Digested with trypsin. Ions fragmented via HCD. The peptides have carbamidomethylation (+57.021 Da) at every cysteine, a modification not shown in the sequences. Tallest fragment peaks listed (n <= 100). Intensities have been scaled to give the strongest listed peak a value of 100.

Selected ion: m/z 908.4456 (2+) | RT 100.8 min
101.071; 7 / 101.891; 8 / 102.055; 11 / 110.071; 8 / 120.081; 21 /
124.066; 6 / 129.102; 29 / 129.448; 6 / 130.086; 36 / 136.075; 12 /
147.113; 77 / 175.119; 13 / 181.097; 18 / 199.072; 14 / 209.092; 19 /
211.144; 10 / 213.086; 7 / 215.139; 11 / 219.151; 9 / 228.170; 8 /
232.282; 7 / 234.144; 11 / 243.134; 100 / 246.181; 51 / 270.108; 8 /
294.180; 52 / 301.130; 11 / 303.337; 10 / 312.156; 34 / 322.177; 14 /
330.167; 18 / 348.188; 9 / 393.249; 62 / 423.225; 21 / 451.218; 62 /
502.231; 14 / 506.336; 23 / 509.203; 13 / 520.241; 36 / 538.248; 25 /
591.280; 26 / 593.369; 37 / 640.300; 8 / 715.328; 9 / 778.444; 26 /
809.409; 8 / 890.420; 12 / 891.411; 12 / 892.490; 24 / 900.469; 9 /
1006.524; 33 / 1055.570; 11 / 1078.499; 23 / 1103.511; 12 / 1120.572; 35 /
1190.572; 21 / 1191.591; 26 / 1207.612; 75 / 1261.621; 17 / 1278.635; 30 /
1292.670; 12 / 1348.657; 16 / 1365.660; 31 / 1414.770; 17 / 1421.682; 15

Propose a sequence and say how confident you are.
(-17.03)-QPLESASNNNGQSLFVK
Match confidence: 99%

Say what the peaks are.
101.071: Q immonium, 102.055: E immonium, 120.081: F immonium, 129.102: y1-18, 130.086: y1-17, 147.113: y1, 181.097: a2, 209.092: b2, 211.144: int. PL, 215.139: int. LE-28, 228.170: y2-18, 243.134: int. LE, 246.181: y2, 294.180: a3, 312.156: int. LES-18, 322.177: b3, 330.167: int. LES, 348.188: int. SLF, 393.249: y3, 423.225: a4, 451.218: b4, 506.336: y4, 520.241: b5-18, 538.248: b5, 591.280: b6-18, 593.369: y5, 778.444: y7, 892.490: y8, 1006.524: y9, 1120.572: y10, 1190.572: y11-17, 1207.612: y11, 1261.621: y12-17, 1278.635: y12, 1348.657: y13-17, 1365.660: y13